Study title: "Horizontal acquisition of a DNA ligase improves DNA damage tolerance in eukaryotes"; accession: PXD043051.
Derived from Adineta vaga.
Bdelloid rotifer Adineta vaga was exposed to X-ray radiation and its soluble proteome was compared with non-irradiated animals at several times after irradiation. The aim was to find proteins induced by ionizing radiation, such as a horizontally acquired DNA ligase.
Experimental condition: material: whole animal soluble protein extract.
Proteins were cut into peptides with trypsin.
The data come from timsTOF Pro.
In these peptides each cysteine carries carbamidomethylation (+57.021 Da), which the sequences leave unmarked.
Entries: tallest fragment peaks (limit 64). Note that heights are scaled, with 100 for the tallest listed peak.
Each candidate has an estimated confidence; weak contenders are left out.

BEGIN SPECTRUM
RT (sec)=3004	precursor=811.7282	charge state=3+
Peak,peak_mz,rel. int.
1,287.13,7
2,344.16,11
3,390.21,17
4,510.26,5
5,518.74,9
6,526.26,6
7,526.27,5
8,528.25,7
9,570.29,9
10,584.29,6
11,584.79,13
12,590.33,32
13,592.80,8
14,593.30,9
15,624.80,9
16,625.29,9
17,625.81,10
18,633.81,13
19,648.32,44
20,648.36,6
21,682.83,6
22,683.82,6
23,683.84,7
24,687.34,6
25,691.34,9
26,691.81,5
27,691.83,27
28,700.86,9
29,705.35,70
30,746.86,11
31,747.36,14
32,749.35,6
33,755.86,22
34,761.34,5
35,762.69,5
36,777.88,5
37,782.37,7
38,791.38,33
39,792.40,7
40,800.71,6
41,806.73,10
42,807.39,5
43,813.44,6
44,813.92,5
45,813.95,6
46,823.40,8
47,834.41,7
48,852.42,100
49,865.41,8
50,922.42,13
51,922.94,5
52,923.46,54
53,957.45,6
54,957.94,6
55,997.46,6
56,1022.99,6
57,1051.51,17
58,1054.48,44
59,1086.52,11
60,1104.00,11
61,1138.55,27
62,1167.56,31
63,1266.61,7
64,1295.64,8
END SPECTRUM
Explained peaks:
internal SQA	287.13
internal QSQ	344.16
y3+	390.21
b10-H2O++	518.74
y9++	526.26
b11++	584.29
y5+	590.33
y11-H2O++	624.80
y11-NH3++	625.29
y11++	633.81
b12++	648.32
b13-H2O++	682.83
y6-H2O+	687.34
b6-NH3+	691.34
b13++	691.83
y6+	705.35
b14-H2O++	746.86
b14-NH3++	747.36
b14++	755.86
b15-H2O++	782.37
b15++	791.38
b7+	823.40
y7-H2O+	834.41
y7+	852.42
b17++	922.42
y8+	923.46
b9+	997.46
y9+	1051.51
b10+	1054.48
b20++	1086.52
y20++	1104.00
y10+	1138.55
b11+	1167.56
y11+	1266.61
b12+	1295.64
Interpretation: ILQDHTDSSGIQSQAFDSLQSR
Match probability: 99%
Formula: C101H161N31O39
Backbone bonds with an ion: 13 of 21
Measured neutral mass: 2432.163 Da
Order not fixed by the main ion series: Q3-D7, S18-L19, S21-R22